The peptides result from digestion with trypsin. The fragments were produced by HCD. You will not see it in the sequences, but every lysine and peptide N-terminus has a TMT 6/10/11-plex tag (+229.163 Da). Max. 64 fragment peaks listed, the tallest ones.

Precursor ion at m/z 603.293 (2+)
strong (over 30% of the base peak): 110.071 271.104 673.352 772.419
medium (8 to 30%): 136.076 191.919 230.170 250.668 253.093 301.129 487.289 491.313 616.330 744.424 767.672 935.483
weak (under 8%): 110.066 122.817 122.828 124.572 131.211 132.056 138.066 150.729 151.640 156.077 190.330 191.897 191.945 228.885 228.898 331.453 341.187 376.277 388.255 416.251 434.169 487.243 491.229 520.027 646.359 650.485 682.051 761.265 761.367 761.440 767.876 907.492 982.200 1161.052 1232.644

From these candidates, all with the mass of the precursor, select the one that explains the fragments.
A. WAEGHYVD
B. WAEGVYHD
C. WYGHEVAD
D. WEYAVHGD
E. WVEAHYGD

B (WAEGVYHD).

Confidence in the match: high, 99%
Fragment assignments: imm H = 110.071 | b5+ = 772.419 | y2+ = 271.104 | b4+ = 673.352 | imm Y = 136.076 | b6+ = 935.483 | a5+ = 744.424 | cleaved tag = 230.170 | b3+ = 616.330 | internal YH = 301.129 | y2-H2O+ = 253.093 | b2+ = 487.289 | a6+ = 907.492 | y3+ = 434.169 | b1+ = 416.251 | a1+ = 388.255